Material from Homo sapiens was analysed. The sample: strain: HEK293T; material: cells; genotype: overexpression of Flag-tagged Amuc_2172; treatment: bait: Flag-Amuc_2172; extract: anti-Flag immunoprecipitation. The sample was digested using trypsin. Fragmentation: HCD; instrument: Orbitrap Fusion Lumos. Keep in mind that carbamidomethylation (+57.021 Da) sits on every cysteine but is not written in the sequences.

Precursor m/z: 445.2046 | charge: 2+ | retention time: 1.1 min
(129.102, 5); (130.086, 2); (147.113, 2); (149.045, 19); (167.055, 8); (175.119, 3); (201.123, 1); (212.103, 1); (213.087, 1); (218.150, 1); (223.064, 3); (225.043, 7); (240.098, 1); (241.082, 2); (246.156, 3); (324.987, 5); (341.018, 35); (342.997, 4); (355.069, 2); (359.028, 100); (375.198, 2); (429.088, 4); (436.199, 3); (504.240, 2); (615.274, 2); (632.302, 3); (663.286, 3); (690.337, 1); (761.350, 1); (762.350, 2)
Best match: QEQEEAR
Match confidence: probable, 90%
Modifications: none
Precursor mass error: +1.0 ppm
Backbone bonds with an ion: 5 of 6
Order taken from the database: Q1-E2
Labelled peaks:
(129.102, 5) "?"; (130.086, 2) "?"; (147.113, 2) "?"; (149.045, 19) "?"; (167.055, 8) "?"; (175.119, 3) "y1+"; (201.123, 1) "?"; (212.103, 1) "?"; (213.087, 1) "?"; (218.150, 1) "?"; (223.064, 3) "?"; (225.043, 7) "?"; (240.098, 1) "b2-H2O+"; (241.082, 2) "b2-NH3+"; (246.156, 3) "y2+"; (324.987, 5) "?"; (341.018, 35) "?"; (342.997, 4) "?"; (355.069, 2) "?"; (359.028, 100) "?"; (375.198, 2) "y3+"; (429.088, 4) "?"; (436.199, 3) "precursor-H2O++"; (504.240, 2) "y4+"; (615.274, 2) "y5-NH3+"; (632.302, 3) "y5+"; (663.286, 3) "?"; (690.337, 1) "?"; (761.350, 1) "?"; (762.350, 2) "?"